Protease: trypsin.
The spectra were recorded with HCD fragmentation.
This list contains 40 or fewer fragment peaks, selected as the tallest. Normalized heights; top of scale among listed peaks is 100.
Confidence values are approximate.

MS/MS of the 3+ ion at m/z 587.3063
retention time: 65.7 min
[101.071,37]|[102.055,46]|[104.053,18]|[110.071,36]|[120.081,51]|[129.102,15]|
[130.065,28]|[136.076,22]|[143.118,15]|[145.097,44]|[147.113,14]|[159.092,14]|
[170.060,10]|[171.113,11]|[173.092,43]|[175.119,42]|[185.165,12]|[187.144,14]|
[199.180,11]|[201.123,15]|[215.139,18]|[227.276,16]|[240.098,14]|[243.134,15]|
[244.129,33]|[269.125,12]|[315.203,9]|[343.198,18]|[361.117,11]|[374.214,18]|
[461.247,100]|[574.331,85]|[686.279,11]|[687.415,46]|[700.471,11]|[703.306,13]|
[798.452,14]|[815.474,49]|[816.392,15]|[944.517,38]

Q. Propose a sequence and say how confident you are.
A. TAAVMDNIEQLISAQR 0.99

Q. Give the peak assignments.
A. 461.25: y4, 574.33: y5, 815.47: y7, 687.42: y6, 102.06: imm. E, 145.10: a2, 173.09: b2, 175.12: y1, 944.52: y8, 101.07: imm. Q, 244.13: b3, 104.05: imm. M, 374.21: y3, 343.20: b4, 215.14: IE-CO internal, 201.12: IS internal, 816.39: b8, 143.12: AV-CO internal, 243.13: IE internal, 798.45: y7-NH3, 703.31: b7, 686.28: b7-NH3, 361.12: MDN internal, 171.11: AV internal, 315.20: a4

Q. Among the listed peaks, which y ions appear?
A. y1, y3, y4, y5, y6, y7 and y8.